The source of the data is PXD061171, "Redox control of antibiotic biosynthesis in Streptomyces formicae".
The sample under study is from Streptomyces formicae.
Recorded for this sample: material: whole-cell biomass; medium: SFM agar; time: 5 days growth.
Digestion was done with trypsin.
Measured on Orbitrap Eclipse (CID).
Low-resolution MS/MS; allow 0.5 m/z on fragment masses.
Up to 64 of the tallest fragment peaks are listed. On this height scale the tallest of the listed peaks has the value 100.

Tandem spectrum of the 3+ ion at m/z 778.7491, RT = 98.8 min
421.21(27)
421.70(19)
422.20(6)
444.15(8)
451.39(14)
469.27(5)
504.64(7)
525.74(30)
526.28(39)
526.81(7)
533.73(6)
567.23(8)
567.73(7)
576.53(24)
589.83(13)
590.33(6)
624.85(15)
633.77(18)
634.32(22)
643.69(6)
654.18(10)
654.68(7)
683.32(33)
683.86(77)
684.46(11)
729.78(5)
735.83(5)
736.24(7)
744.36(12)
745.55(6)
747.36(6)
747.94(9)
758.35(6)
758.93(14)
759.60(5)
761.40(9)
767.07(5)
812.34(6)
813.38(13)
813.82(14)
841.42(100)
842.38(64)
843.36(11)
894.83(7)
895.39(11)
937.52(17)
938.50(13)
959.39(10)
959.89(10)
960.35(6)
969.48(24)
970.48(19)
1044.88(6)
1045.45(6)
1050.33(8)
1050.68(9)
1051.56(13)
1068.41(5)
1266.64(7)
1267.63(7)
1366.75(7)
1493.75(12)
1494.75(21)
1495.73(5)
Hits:
- [TMTpro]-FEWGLITDVQPPELETR (0.90)
PTMs: a TMTpro tag on the N-terminus
Elemental formula: C101[13C]7H165N23[15N]2O32
Theoretical neutral mass: 2333.2228 Da
Precursor error: +1.1 ppm
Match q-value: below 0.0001
From protein: Chromosomal replication initiator protein DnaA (dnaA, A0A291QBA1)
Residues: 415-431
Observed mass: 2333.225 Da
Order not shown by the fragments: F1-L5, P12-R17
Identified fragments: 421.21 y7++, 469.27 b5++, 525.74 b6++ or y9-H2O++, 576.53 b7++, 624.85 b8-H2O++, 633.77 b8++ or y11-H2O++, 683.86 b9++, 744.36 y6, 745.55 y6 isotope, 841.42 y7, 842.38 y7 isotope, 937.52 b5, 938.50 b5 isotope, 969.48 y8, 1050.68 b6, 1051.56 y9-NH3, 1068.41 y9, 1266.64 b8, 1493.75 b10